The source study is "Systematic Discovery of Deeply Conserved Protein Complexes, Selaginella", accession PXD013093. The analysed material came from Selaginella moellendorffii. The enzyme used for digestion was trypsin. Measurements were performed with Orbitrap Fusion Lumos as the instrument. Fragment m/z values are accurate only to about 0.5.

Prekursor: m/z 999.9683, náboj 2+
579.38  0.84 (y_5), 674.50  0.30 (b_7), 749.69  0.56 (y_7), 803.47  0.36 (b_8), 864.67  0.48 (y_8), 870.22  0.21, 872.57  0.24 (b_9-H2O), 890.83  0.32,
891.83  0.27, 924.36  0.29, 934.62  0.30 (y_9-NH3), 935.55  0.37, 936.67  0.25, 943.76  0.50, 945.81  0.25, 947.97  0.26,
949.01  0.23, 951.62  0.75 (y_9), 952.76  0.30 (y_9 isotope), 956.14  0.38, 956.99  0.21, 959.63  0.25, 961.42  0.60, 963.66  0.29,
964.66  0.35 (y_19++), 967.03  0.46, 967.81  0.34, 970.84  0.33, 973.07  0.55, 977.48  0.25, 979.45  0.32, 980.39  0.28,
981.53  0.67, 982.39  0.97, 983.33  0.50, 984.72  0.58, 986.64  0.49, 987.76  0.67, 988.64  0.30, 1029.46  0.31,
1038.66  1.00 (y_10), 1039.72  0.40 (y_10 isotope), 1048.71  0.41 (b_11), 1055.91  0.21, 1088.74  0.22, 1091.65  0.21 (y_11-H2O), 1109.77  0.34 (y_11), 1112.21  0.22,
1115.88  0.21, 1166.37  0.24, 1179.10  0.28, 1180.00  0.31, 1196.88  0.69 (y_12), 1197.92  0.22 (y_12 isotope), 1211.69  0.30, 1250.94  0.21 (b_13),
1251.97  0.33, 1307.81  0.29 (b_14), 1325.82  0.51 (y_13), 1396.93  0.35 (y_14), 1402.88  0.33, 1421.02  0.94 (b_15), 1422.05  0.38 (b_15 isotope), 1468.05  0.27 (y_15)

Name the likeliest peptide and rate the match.
AFEALAAESASSDGITTDSR
Probability: 99%